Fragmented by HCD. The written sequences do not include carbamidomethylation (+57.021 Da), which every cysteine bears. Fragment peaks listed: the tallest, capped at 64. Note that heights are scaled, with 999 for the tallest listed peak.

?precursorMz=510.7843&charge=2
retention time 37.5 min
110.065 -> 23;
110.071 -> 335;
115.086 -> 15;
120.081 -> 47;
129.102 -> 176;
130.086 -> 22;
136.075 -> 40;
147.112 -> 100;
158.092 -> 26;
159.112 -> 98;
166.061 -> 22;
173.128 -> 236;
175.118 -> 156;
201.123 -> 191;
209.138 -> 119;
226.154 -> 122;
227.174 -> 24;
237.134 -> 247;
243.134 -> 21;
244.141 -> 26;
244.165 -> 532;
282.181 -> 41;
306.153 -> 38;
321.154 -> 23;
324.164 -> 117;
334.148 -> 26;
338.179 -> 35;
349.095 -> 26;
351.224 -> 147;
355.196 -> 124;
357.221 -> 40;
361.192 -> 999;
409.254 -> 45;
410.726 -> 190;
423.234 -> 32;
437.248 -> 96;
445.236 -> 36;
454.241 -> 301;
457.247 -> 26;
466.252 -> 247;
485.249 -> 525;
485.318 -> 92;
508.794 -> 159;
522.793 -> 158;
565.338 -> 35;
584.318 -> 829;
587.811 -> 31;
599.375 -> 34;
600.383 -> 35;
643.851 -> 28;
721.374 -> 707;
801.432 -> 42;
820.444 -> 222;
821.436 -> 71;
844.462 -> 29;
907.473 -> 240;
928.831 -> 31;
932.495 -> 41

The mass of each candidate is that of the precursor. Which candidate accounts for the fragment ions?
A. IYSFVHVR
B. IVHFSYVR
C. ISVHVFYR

Selected: C, ISVHVFYR. How many b and y ions does each candidate match? 3 for A, 5 for B and 12 for C.

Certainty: 0.99
Fragment assignments: 175.118 [y1], 338.179 [y2], 485.249 [y3], 584.318 [y4], 721.374 [y5], 361.192 [y5^2], 820.444 [y6], 410.726 [y6^2], 907.473 [y7], 454.241 [y7^2], 201.123 [b2], 437.248 [b4], 158.092 [y1-NH3], 321.154 [y2-NH3], 445.236 [y7-H2O^2], 282.181 [b3-H2O], 173.128 [a2], 409.254 [a4], 209.138 [internal VH-CO], 237.134 [internal VH], 306.153 [internal SVH-H2O], 324.164 [internal SVH], 423.234 [internal SVHV], 110.071 [imm H], 120.081 [imm F], 136.075 [imm Y]